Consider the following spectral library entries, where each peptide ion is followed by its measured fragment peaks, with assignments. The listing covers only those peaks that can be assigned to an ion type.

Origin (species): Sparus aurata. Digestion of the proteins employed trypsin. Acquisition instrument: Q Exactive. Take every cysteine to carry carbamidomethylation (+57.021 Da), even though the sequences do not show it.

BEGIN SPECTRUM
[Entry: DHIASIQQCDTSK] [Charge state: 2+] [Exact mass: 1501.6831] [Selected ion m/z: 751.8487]
110.072 9% (H immonium)
129.102 9% (y1-H2O)
147.113 9% (y1)
234.145 7% (y2)
235.082 9% (b2-H2O)
253.093 100% (b2)
348.166 10% (b3-H2O)
366.177 41% (b3)
437.214 13% (b4)
610.249 10% (y5)
619.320 6% (b6-H2O)
738.305 6% (y6)
866.365 10% (y7)
979.443 8% (y8)
1066.475 12% (y9)
1120.491 7% (y10-NH3)
1137.520 27% (y10)
1250.597 17% (y11)
END SPECTRUM
Confidence: firm, 99%

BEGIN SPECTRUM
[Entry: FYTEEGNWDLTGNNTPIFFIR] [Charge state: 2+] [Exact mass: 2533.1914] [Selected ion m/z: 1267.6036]
175.119 27% (y1)
231.097 12% (int. TE)
283.144 20% (a2)
288.203 14% (y2)
311.138 19% (b2)
394.176 11% (b3-H2O)
412.185 7% (b3)
435.271 38% (y3)
487.193 6% (int. EGNW)
582.340 38% (y4)
775.453 8% (y6-NH3)
792.475 100% (y6)
893.520 18% (y7)
990.542 9% (y8-NH3)
1007.565 22% (y8)
1121.604 17% (y9)
1178.629 75% (y10)
1238.507 7% (b10-NH3)
1262.660 10% (y11-NH3)
1279.679 72% (y11)
1392.760 39% (y12)
1507.790 59% (y13)
1693.868 33% (y14)
1864.935 14% (y16)
1865.928 23% (y16 isotope)
END SPECTRUM
Confidence: firm, 99%

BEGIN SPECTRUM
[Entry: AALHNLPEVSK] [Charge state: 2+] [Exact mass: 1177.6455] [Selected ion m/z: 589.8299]
84.081 51% (K-NH3 immonium)
86.097 73% (L/I immonium)
101.108 6% (K immonium)
110.072 100% (H immonium)
115.087 14% (a2)
129.102 51% (y1-H2O)
130.086 34% (y1-NH3)
143.081 15% (b2)
147.113 39% (y1)
216.134 22% (y2-H2O)
223.155 6% (int. LH-CO)
227.102 19% (int. PE)
234.144 71% (y2)
251.150 18% (int. LH)
252.109 19% (int. HN)
326.171 15% (int. PEV)
333.213 25% (y3)
365.194 17% (int. LHN)
365.229 17% (a4)
393.224 20% (b4)
479.275 8% (a5)
507.267 17% (b5)
559.308 43% (y5)
620.350 25% (b6)
672.390 13% (y6)
786.433 19% (y7)
923.493 7% (y8)
END SPECTRUM
Confidence: firm, 99%

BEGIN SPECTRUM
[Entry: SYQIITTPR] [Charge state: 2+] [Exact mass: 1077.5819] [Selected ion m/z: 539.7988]
84.045 41% (Q-NH3 immonium)
86.097 38% (L/I immonium)
101.071 61% (Q immonium)
136.076 32% (Y immonium)
223.107 100% (a2)
255.145 31% (y2-NH3)
272.171 27% (y2)
474.266 50% (y4)
587.349 81% (y5)
700.434 26% (y6)
END SPECTRUM
Confidence: firm, 99%

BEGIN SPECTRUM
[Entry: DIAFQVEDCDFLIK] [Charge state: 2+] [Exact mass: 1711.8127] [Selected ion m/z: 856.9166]
120.081 45% (F immonium)
129.102 16% (y1-H2O)
130.086 10% (y1-NH3)
147.113 20% (y1)
191.118 14% (int. AF-CO)
201.123 100% (a2)
219.113 11% (int. AF)
229.118 86% (b2)
260.197 13% (y2)
276.134 27% (int. FQ)
300.155 68% (b3)
347.171 15% (int. AFQ)
373.281 11% (y3)
520.348 17% (y4)
536.216 9% (int. CDFL)
795.403 17% (y6)
910.426 9% (y7)
1039.476 50% (y8)
1138.546 50% (y9)
1249.584 16% (y10-NH3)
1250.585 17% (y10-NH3 isotope)
END SPECTRUM
Confidence: firm, 99%